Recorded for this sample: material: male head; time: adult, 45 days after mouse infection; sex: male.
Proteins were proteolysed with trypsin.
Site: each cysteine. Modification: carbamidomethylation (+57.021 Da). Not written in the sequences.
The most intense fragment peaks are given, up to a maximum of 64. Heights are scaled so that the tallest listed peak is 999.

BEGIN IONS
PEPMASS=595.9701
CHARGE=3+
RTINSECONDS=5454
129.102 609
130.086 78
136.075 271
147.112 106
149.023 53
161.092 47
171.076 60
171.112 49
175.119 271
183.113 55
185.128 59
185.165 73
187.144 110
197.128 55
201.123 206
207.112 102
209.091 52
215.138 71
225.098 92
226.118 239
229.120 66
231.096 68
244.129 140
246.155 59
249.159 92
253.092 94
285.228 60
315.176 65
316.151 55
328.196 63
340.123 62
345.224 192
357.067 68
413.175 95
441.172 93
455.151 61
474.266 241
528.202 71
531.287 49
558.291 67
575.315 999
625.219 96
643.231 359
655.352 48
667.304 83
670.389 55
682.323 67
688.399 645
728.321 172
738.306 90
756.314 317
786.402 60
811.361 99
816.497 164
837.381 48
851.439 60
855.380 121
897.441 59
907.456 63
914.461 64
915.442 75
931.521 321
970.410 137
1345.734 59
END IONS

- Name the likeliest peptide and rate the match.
  STDHSDLVDKLTEVAR, 0.99

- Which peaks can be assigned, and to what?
  161.092: a2
171.076: b2-H2O
171.112: internal-VA
175.119: y1
187.144: internal-LT-CO
197.128: internal-LT-H2O
201.123: internal-DL-CO
215.138: internal-LT
225.098: internal-HS
229.120: internal-DL
231.096: internal-TE
244.129: internal-DK
246.155: y2
253.092: internal-DH
316.151: internal-SDL
328.196: y3-NH3
340.123: internal-DHS
345.224: y3
413.175: a4
441.172: b4
455.151: internal-DHSD
474.266: y4
528.202: b5
558.291: y5-NH3
575.315: y5
625.219: b6-H2O
643.231: b6
670.389: y6-H2O
688.399: y6
728.321: a7
738.306: b7-H2O
756.314: b7
816.497: y7
837.381: b8-H2O
855.380: b8
931.521: y8
970.410: b9
1345.734: y12

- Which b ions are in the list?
  b4, b5, b6, b7, b8 and b9.

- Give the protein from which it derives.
  Protein disulfide-isomerase (G4LYC3), residues 260 to 275; the same sequence is also encoded elsewhere (other genes: 1).